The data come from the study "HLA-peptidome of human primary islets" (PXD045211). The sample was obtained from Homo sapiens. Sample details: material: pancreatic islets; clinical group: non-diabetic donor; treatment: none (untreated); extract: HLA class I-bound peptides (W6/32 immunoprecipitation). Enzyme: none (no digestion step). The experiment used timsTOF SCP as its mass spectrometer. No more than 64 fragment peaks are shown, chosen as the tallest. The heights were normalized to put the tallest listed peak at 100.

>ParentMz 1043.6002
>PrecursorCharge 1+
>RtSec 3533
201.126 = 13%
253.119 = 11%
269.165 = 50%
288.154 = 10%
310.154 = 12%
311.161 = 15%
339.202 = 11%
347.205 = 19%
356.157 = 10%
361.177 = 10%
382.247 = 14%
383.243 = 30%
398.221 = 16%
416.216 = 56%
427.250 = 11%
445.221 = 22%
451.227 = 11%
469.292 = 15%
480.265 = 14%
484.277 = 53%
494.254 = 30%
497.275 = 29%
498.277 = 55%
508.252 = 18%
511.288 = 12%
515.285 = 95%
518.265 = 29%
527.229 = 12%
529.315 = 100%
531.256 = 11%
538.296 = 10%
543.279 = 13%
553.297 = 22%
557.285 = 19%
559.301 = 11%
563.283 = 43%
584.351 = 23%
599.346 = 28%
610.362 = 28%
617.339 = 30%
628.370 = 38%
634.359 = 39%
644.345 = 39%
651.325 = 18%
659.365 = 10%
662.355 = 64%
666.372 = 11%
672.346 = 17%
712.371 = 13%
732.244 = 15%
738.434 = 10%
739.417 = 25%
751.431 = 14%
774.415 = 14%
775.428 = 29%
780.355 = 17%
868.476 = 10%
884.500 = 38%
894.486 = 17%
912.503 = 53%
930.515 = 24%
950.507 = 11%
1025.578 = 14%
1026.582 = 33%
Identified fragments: 529.315 -> y4+, 515.285 -> b5+, 662.355 -> b6+, 416.216 -> b4+, 912.503 -> b8+, 269.165 -> y2+, 644.345 -> b6-H2O+, 634.359 -> a6+, 628.370 -> y5+, 884.500 -> a8+, 1026.582 -> prec-NH3+, 497.275 -> b5-H2O+, 775.428 -> b7+, 739.417 -> y6-NH3+, 894.486 -> b8-H2O+, 398.221 -> int(FLH), 1025.578 -> prec-H2O+, 382.247 -> y3+, 201.126 -> b2+, 288.154 -> b3+
ID: SLSQVFLHL - 0.99
Modifications: none | Molecular formula: C49H78N12O13 | Error: +11.3 ppm | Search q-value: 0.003 | Source protein: Bromodomain adjacent to zinc finger domain protein 1A (BAZ1A, Q9NRL2) | Protein's organism: Homo sapiens | Neutral mass: 1042.593 Da | Order not fixed by the main ion series: S1-L2